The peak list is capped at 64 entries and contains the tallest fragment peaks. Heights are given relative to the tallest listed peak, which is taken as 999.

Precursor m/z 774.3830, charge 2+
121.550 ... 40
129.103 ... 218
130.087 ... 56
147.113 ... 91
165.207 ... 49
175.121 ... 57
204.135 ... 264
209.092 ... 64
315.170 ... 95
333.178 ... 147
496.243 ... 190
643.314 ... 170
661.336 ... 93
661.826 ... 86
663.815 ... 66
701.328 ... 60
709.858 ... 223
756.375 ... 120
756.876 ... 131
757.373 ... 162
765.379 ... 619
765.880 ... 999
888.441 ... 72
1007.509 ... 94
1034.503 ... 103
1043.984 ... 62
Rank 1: EPGEKNHLFYEGK, probability 0.99
Theoretical neutral mass: 1546.7416 Da; Explained intensity: 84%; Observed mass: 1546.751 Da; Residues whose order the peaks leave open: G3-K5, N6-L8
Ions assigned: y1 147.113, y2 204.135, y3 333.178, y4 496.243, y5 643.314, y8 1007.509, y11++ 661.336, y12++ 709.858, b12++ 701.328, y1-H2O 129.103, y1-NH3 130.087, y3-H2O 315.170, b2-H2O 209.092, b8-NH3 888.441, b9-H2O 1034.503, b11-H2O++ 663.815, p-H2O++ 765.379, p-NH3++ 765.880

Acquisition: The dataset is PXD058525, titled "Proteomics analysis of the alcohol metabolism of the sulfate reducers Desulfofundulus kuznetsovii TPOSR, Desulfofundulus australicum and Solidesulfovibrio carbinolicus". Sample details: material: cells; genotype: wild type; treatment: electron donor: ethanol; dose: 20 mM; medium: sulfate basal medium with cobalt and vitamin B12; time: mid-exponential phase. The peptides result from digestion with trypsin. Run on Orbitrap Exploris 480, fragmented with HCD.